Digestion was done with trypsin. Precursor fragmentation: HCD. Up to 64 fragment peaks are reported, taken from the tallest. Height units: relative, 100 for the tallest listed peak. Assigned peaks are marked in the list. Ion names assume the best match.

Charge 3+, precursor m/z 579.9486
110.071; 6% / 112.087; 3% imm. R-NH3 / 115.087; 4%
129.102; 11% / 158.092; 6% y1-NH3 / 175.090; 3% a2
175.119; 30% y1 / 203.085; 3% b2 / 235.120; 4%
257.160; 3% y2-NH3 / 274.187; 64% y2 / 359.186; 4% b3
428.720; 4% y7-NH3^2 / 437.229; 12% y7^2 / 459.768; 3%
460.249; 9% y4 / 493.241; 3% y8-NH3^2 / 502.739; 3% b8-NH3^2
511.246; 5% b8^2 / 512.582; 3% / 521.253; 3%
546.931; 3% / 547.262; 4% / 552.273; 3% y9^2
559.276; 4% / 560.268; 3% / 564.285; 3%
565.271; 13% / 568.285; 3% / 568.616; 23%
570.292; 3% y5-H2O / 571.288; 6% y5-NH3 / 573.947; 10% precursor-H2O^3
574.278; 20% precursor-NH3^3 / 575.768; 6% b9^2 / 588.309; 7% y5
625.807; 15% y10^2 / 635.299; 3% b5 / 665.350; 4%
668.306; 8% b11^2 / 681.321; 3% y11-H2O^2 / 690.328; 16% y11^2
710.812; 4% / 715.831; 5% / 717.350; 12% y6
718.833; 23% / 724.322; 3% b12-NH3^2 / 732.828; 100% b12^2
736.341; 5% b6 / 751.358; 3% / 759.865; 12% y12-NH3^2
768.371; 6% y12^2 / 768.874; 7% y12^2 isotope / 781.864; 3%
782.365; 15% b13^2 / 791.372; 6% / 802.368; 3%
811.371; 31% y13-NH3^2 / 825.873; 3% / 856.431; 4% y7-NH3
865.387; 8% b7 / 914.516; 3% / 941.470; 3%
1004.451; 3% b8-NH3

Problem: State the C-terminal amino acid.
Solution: Arginine [R].

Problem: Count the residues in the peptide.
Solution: Length: 14 residues.

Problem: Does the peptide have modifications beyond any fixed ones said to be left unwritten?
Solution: No.

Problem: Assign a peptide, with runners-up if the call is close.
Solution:
1. VCREFTEREQGEVR (confident, 99%)

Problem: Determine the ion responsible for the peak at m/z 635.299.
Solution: The ion at m/z 635.299 is b5, corresponding to the first 5 residues (VCREF), charge 1+.

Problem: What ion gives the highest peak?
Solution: At m/z 732.828: b12^2, corresponding to the first 12 residues (VCREFTEREQGE), charge 2+.

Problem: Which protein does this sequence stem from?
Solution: Ubiquitin carboxyl-terminal hydrolase isozyme L1 (UCHL1, P09936, Homo sapiens), residues 200 to 213 (not unique: other genes encoding it, 1).